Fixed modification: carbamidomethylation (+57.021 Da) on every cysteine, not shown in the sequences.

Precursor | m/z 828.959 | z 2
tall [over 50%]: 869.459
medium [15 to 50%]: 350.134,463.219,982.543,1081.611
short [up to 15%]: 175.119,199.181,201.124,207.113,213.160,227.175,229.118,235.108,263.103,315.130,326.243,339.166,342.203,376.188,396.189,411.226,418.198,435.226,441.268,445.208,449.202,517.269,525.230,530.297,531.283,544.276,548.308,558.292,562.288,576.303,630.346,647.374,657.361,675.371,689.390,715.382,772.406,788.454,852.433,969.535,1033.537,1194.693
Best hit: SFDLIVLPGGLNGAQR
Estimated confidence: almost certain
Modifications: none
Calculated mass: 1655.8995 Da
Explained intensity: 88%
Cleavages seen: 9 of 15
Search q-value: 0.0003
Measured neutral mass: 1655.903 Da
What each peak is:
y1	175.119
LI-CO internal	199.181
DL-CO internal	201.124
a2	207.113
IV internal	213.160
LI internal	227.175
DL internal	229.118
b2	235.108
FD internal	263.103
LIV internal	326.243
DLI internal	342.203
b3	350.134
FDL internal	376.188
a4	435.226
DLIV internal	441.268
b4-H2O	445.208
b4	463.219
a5	548.308
b5-H2O	558.292
b5	576.303
a6	647.374
b6-H2O	657.361
b6	675.371
y7	715.382
y8	772.406
b7	788.454
y9-NH3	852.433
y9	869.459
y10	982.543
y11	1081.611
y12	1194.693

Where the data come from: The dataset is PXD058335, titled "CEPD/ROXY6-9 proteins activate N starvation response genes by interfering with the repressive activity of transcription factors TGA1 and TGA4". The sample was obtained from Arabidopsis thaliana. Recorded for this sample: strain: Col-0; material: root; treatment: biotin 150 µM, 1 h; extract: streptavidin pull-down of biotinylated proteins. Protease used: trypsin. MS/MS acquired on Q Exactive HF. The peak lists were processed by MaxQuant, which moves fragments of known charge to their 1+ m/z.